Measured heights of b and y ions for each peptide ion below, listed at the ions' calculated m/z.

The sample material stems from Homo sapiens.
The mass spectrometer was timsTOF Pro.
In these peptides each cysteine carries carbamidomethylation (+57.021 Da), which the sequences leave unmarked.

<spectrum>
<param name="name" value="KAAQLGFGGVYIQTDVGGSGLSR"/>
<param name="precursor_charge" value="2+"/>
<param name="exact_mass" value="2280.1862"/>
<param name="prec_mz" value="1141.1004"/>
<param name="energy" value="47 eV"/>
<productMz>512.319 633.331 716.409 732.400 773.430 847.427 948.474 1076.533 1092.584 1205.668 1451.749</productMz>
<rel_int>717 612 806 185 362 467 999 379 419 475 612</rel_int>
<annotation>"b5" "y7" "b7" "y8" "b8" "y9" "y10" "y11" "b11" "b12" "y14"</annotation>
</spectrum>

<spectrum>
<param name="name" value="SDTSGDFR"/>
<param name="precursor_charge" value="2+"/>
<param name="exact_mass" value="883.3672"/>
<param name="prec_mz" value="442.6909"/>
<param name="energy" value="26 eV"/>
<productMz>322.187 437.214 494.236 581.268 682.315 797.342</productMz>
<rel_int>999 227 440 518 674 515</rel_int>
<annotation>"y2" "y3" "y4" "y5" "y6" "y7"</annotation>
</spectrum>

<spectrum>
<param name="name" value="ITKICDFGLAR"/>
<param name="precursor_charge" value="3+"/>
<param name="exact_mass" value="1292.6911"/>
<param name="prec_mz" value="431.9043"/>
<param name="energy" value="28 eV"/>
<productMz>359.240 416.262 476.239 563.330 678.357 731.376</productMz>
<rel_int>344 691 110 613 999 340</rel_int>
<annotation>"y3" "y4" "y8++" "y5" "y6" "b6"</annotation>
</spectrum>

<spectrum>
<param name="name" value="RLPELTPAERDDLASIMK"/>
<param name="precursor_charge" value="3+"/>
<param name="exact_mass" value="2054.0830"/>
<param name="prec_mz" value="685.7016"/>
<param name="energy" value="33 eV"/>
<productMz>278.153 478.269 589.298 609.372 697.357 710.420 780.409 832.934 892.444 954.996</productMz>
<rel_int>709 588 443 596 999 532 862 781 637 862</rel_int>
<annotation>"y2" "y4" "y10++" "b5" "b12++" "b6" "y14++" "b15++" "y8" "b17++"</annotation>
</spectrum>

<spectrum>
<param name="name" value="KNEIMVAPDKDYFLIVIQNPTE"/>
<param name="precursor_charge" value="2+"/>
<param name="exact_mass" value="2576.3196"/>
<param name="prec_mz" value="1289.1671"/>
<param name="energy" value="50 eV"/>
<productMz>346.161 460.204 588.262 616.312 701.346 715.381 786.418 800.415 998.498 1173.651 1241.620 1336.715 1404.683</productMz>
<rel_int>172 389 502 375 163 393 547 999 529 230 298 203 131</rel_int>
<annotation>"y3" "y4" "y5" "b5" "y6" "b6" "b7" "y7" "b9" "y10" "b11" "y11" "b12"</annotation>
</spectrum>

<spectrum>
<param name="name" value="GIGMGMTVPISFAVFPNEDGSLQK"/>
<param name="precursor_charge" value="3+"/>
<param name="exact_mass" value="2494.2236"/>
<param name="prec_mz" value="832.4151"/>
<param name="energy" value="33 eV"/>
<productMz>388.255 494.241 532.309 567.775 648.284 747.353 776.378 844.406 874.946 890.421 924.481 987.474 1134.543 1134.556 1262.627 1304.648 1508.764</productMz>
<rel_int>666 549 532 999 409 175 590 310 730 310 473 549 415 310 444 263 479</rel_int>
<annotation>"y3" "y9++" "y5" "y10++" "b7" "b8" "y7" "b9" "y16++" "y8" "y17++" "y9" "y10" "y21++" "b13" "y12" "b15"</annotation>
</spectrum>

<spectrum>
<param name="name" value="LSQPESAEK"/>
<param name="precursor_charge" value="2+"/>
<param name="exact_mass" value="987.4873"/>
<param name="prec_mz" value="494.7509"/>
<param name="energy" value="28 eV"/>
<productMz>347.193 434.225 563.267 642.309 660.320 875.411</productMz>
<rel_int>999 827 999 781 896 873</rel_int>
<annotation>"y3" "y4" "y5" "b6" "y6" "y8"</annotation>
</spectrum>

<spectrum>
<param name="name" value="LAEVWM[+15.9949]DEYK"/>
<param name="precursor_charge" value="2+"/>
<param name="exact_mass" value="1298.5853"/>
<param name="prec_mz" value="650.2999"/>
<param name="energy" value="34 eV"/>
<productMz>314.171 887.360 986.429 1115.471 1186.509</productMz>
<rel_int>458 999 624 516 358</rel_int>
<annotation>"b3" "y6" "y7" "y8" "y9"</annotation>
</spectrum>

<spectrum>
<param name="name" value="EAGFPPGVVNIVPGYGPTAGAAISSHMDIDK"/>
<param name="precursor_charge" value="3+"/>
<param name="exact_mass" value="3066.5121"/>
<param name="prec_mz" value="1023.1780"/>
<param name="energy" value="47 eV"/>
<productMz>258.108 262.140 375.224 405.177 423.195 466.711 490.251 502.230 523.253 558.771 594.290 599.282 621.291 622.801 656.304 658.319 755.372 757.369 758.350 785.880 845.382 854.441 867.412 895.923 932.414 944.449 968.484 993.983 1045.498 1050.525 1081.568 1107.547 1116.535 1157.081 1180.636 1187.573 1206.615 1235.126 1244.594 1277.689 1283.652 1315.631 1332.178 1334.710 1416.679 1513.732 1554.795 1570.753</productMz>
<rel_int>308 150 188 370 52 291 253 420 205 300 210 129 167 186 181 520 186 455 186 172 126 518 21 236 112 999 131 162 370 162 83 198 448 141 253 102 95 172 210 52 241 98 360 136 114 136 222 43</rel_int>
<annotation>"b3" "y2" "y3" "b4" "y7++" "y8++" "y4" "b5" "y9++" "y10++" "y11++" "b6" "y5" "y12++" "b7" "y13++" "b8" "y15++" "y6" "y16++" "y7" "b9" "y17++" "y18++" "y8" "y19++" "b10" "y20++" "y9" "y21++" "b11" "y22++" "y10" "y23++" "b12" "y11" "y24++" "y25++" "y12" "b13" "y26++" "y13" "y27++" "b14" "y14" "y15" "b16" "y16"</annotation>
</spectrum>

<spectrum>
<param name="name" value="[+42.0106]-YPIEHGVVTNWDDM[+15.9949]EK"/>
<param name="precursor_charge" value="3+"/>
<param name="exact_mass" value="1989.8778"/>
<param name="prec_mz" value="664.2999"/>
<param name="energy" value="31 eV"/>
<productMz>276.155 423.191 477.187 519.766 527.711 538.218 653.245 669.828 727.341 784.854 839.324 893.409 937.478 953.367 1054.415 1152.568 1338.648</productMz>
<rel_int>255 446 858 578 347 347 999 273 312 361 400 301 266 414 592 471 32</rel_int>
<annotation>"y2" "y3" "y7++" "b9++" "y8++" "y4" "y5" "b11++" "b12++" "b13++" "y6" "y15++" "b8" "y7" "y8" "b10" "b11"</annotation>
</spectrum>

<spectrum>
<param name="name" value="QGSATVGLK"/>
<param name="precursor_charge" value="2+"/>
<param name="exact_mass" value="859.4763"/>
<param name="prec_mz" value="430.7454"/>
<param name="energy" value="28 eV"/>
<productMz>260.197 273.119 317.218 416.287 445.204 517.334 588.372 601.294 675.404 732.425</productMz>
<rel_int>319 666 469 999 314 399 324 427 760 718</rel_int>
<annotation>"y2" "b3" "y3" "y4" "b5" "y5" "y6" "b7" "y7" "y8"</annotation>
</spectrum>

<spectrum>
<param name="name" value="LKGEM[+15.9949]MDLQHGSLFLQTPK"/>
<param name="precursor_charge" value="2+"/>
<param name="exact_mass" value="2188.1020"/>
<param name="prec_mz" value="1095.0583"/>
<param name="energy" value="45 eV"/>
<productMz>244.166 586.356 733.424 821.353 846.508 990.562 1062.496 1127.621 1199.555 1256.576 1368.763</productMz>
<rel_int>999 490 758 624 268 642 758 767 580 214 375</rel_int>
<annotation>"y2" "y5" "y6" "b7" "y7" "y9" "b9" "y10" "b10" "b11" "y12"</annotation>
</spectrum>

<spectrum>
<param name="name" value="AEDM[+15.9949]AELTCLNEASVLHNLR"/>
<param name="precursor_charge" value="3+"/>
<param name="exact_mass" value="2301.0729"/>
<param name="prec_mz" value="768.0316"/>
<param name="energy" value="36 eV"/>
<productMz>316.114 463.149 519.788 534.186 539.305 652.389 663.229 713.367 751.457 763.891 776.313 820.433 838.489 877.361 884.954 909.526 920.473 993.990 1038.569 1051.504 1152.612 1265.696</productMz>
<rel_int>999 458 805 444 527 826 368 569 611 527 472 368 791 597 680 368 534 576 493 513 603 396</rel_int>
<annotation>"b3" "b4" "y9++" "b5" "y4" "y5" "b6" "y12++" "y6" "y13++" "b7" "y14++" "y7" "b8" "y15++" "y8" "y16++" "y17++" "y9" "y18++" "y10" "y11"</annotation>
</spectrum>